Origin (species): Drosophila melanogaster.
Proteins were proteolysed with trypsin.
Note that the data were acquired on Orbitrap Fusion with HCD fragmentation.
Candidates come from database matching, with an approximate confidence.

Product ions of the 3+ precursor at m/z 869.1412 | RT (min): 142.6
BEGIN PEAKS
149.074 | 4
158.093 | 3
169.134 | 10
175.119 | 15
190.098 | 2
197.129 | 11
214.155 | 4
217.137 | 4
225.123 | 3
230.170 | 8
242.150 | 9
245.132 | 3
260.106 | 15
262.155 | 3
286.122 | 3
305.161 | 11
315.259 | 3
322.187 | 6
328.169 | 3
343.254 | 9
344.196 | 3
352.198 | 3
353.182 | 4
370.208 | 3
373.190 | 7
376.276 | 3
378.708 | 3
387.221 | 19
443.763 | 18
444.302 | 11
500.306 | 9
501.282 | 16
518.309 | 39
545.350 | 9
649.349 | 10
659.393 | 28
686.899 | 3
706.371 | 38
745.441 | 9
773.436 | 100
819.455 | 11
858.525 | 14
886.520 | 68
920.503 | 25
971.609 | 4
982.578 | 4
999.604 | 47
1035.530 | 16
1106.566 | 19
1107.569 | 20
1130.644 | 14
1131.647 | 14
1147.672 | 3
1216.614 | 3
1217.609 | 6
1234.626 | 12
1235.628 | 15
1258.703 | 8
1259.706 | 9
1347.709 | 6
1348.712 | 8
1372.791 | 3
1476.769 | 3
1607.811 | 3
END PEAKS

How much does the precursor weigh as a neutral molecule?
The calculation (m/z − 1.00728) × 3 returns 2604.402 Da.

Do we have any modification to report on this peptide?
Yes, modified as follows: a TMT 6/10/11-plex tag on the N-terminus.

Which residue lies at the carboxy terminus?
Arginine (R)

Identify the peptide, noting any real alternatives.
#1 [TMT6plex]-LTTNNLLMQLQADTIGMPVFR, probability 99%

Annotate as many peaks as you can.
b5	773.436
b6	886.520
b7	999.604
y4	518.309
y6	706.371
b4	659.393
y8	920.503
y10 13C	1107.569
y10	1106.566
y4-17	501.282
y9	1035.530
y1	175.119
y11 13C	1235.628
internal MQ	260.106
b8 13C	1131.647
a6	858.525
b8	1130.644
y11	1234.626
y2-17	305.161
internal PV	197.129
y7	819.455
b2	444.302
y5	649.349
internal PV-28	169.134
b3	545.350
a5	745.441
b1	343.254
b9 13C	1259.706
internal QL	242.150
y12 13C	1348.712
intact tag	230.170
b9	1258.703
internal LMQ	373.190
y2	322.187
y11-17	1217.609
y12	1347.709
internal QL-28	214.155
internal LM-28	217.137
a7	971.609
b7-17	982.578
internal PVF	344.196
a1	315.259
internal LM	245.132
y11-18	1216.614
y1-17	158.093
internal MPV	328.169
internal QLQ	370.208
internal GMP	286.122

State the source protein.
glycerol kinase (Gk2, Q961K9), residues 446 to 466.

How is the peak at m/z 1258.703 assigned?
Identity of m/z 1258.703: b9 - the first 9 residues (LTTNNLLMQ), charge 1+.

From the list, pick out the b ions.
b1, b2, b3, b4, b5, b6, b7, b8 and b9.

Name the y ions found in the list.
y1, y2, y4, y5, y6, y7, y8, y9, y10, y11 and y12.